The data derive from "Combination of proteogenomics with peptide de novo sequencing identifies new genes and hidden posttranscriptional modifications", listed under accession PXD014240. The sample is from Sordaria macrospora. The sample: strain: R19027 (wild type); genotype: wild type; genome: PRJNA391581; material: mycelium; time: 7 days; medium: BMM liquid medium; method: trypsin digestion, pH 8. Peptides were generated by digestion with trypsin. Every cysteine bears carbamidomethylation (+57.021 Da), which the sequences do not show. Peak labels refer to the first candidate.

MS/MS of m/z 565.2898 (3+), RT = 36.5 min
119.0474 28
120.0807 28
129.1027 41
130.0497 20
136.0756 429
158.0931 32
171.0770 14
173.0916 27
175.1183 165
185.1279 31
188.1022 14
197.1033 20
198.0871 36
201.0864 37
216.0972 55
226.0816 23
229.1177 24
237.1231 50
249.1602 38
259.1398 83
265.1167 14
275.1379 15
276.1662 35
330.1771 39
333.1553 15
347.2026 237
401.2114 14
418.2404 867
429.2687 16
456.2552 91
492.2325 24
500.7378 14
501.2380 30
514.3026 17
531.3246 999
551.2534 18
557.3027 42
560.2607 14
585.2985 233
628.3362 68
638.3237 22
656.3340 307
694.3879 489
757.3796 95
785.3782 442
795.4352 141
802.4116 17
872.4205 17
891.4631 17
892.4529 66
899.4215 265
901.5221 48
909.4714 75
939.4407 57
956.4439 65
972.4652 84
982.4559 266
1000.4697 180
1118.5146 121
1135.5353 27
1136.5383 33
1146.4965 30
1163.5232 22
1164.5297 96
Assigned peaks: 136.08 = Y immonium | 158.09 = y1-NH3 | 173.09 = internal AT | 175.12 = y1 | 185.13 = internal LA | 188.10 = internal NT-CO | 197.10 = b2-NH3 | 198.09 = internal NT-H2O | 201.09 = internal EA | 216.10 = internal NT | 237.12 = internal TY-CO | 259.14 = y2-NH3 | 265.12 = internal TY | 276.17 = y2 | 330.18 = y3-NH3 | 347.20 = y3 | 401.21 = y4-NH3 | 418.24 = y4 | 456.26 = b4 | 500.74 = b9++ | 514.30 = y5-NH3 | 531.32 = y5 | 557.30 = a5 | 585.30 = b5 | 628.34 = a6 | 638.32 = b6-H2O | 656.33 = b6 | 694.39 = y6 | 757.38 = a7 | 785.38 = b7 | 795.44 = y7 | 891.46 = y8-H2O | 892.45 = y8-NH3 | 899.42 = b8 | 909.47 = y8 | 982.46 = b9-H2O | 1000.47 = b9 | 1135.54 = a10 | 1136.54 = a10 isotope | 1146.50 = b10-NH3 | 1163.52 = b10
Possible sequences:
#1 GRLEEAENTYLAATR | very strong, 99%
Elemental formula: C71H116N22O26 | Calculated monoisotopic mass: 1692.8431 Da | Explained intensity: 88% | Source protein: Uncharacterized protein (SMACR_08610, A0A8S8ZIB3) | Location: 51-65 | Protein's organism: Sordaria macrospora | Precursor neutral mass: 1692.848 Da | Residues whose order the peaks leave open: G1-E4